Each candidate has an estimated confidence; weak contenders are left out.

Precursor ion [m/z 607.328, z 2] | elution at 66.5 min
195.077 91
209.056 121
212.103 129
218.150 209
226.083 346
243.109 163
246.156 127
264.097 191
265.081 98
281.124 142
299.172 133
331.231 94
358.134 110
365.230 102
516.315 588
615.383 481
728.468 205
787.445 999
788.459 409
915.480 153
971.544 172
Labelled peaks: 218.150 -> y2, 331.231 -> y3, 516.315 -> y5, 615.383 -> y6, 728.468 -> y7, 971.544 -> y9, 243.109 -> b2, 358.134 -> b3, 226.083 -> b2-NH3, 299.172 -> int(GQI)
Interpretation: NQDQLVGQIAK (very strong, 99%)
Modified residues: none
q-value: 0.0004
Neutral mass: 1212.641 Da
Order taken from the database: N1-Q2, G7-Q8, A10-K11

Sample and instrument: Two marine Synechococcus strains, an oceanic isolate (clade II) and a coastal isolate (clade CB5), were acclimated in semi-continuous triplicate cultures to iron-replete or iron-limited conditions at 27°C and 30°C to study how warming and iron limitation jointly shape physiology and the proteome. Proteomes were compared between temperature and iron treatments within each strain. Recorded for this sample: organism: Synechococcus sp; material: cells; medium: Aquil synthetic seawater. The digestion used trypsin. Instrument: Q Exactive.